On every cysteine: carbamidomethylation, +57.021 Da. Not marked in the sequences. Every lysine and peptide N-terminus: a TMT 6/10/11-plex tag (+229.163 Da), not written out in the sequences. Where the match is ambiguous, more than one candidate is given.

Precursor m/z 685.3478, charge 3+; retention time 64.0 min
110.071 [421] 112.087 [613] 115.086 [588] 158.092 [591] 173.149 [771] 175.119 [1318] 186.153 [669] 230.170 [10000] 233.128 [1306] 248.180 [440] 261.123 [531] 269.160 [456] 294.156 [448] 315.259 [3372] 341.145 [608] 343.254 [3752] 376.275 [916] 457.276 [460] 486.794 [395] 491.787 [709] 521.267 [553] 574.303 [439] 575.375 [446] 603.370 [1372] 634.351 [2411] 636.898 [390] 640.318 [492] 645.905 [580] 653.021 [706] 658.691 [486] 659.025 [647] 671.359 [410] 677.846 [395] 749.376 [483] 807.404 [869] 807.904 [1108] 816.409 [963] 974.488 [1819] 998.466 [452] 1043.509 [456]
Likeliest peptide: IPYPGRS[Phospho]PQDLASTSR
Assignment confidence: firm
Also possible: none in contention
Mods: phosphorylation on S7
Calculated monoisotopic mass: 2053.0197 Da
Precursor mass error: +0.9 ppm
Intensity explained: 75%
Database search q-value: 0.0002
Species: Homo sapiens
Observed mass: 2053.022 Da
Order not fixed by the main ion series: P2-Y3, P4-R6, P8-Q9, A12-S15
What each peak is: 175.119 is y1+, 521.267 is y5+, 634.351 is y6+, 749.376 is y7+, 974.488 is y9+, 343.254 is b1+, 603.370 is b3+, 457.276 is b6++, 158.092 is y1-NH3+, 1043.509 is y10-H3PO4+, 807.404 is y15-H3PO4++, 491.787 is b7-H3PO4++, 315.259 is a1+, 575.375 is a3+, 233.128 is internal PY-CO, 261.123 is internal PY, 341.145 is internal PQD, 112.087 is immonium R-NH3, 230.170 is tag ion, 807.904 is y15-H3PO4++ isotope

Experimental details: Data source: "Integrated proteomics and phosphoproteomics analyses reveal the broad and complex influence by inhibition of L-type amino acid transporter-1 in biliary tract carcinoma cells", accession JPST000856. Organism(s): Homo sapiens. Experimental condition: strain: HuCCT1; material: biliary tract cancer cells; extract: IMAC phosphopeptide enrichment. The protease used was trypsin. These spectra were measured on Q Exactive.